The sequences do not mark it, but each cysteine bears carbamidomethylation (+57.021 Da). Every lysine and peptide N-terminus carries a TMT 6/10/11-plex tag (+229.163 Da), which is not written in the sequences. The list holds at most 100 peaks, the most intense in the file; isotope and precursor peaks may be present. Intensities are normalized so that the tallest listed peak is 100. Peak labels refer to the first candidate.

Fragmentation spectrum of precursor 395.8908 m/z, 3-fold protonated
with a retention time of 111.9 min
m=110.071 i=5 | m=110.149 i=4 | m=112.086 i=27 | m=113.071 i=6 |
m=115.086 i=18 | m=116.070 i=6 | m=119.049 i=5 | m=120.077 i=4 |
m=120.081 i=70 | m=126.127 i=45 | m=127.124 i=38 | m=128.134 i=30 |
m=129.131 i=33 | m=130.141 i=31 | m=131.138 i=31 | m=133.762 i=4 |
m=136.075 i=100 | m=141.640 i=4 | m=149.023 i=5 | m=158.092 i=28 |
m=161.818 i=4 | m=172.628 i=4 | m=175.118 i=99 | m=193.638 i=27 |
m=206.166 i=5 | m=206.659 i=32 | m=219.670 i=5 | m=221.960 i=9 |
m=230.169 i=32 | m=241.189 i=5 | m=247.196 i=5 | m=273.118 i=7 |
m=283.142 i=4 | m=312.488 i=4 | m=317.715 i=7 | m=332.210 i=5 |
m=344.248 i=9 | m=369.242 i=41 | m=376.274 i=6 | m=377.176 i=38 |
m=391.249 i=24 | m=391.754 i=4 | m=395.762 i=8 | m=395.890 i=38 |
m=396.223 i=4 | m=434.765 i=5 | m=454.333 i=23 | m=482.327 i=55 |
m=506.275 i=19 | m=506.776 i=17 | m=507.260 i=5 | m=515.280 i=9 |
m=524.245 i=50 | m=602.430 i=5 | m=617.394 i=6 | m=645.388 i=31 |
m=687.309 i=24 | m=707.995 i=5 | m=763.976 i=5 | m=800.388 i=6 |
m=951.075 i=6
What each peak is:
175.118: y1
377.176: y3
524.245: y4
687.309: y5
800.388: y6
193.638: b1(2+)
506.275: b6(2+)
158.092: y1-17
273.118: y2-17
482.327: b2-17
645.388: b3-17
395.890: precursor(3+)
112.086: Imm-R-17
120.081: Imm-F
136.075: Imm-Y
230.169: whole tag
126.127: tag reporter
127.124: tag reporter
128.134: tag reporter
129.131: tag reporter
130.141: tag reporter
131.138: tag reporter
396.223: precursor(3+) isotope
506.776: b6(2+) isotope
Best candidate: RIYFSDR
Posterior probability: 0.99
Other possibilities: none found
Precursor error: +0.1 ppm
Bonds covered: 5 of 6
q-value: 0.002
Protein match: Cilia- and flagella-associated protein 20 (CFAP20, A8IU92)
Position in protein: 164-170
Protein's organism: Chlamydomonas reinhardtii

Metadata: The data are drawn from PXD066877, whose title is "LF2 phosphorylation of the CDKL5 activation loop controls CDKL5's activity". Material from Chlamydomonas reinhardtii was analysed. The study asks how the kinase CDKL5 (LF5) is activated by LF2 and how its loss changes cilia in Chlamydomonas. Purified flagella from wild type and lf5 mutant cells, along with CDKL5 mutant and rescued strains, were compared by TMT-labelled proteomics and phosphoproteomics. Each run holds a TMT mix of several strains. Proteins were digested with trypsin. Which fragmentation method? HCD.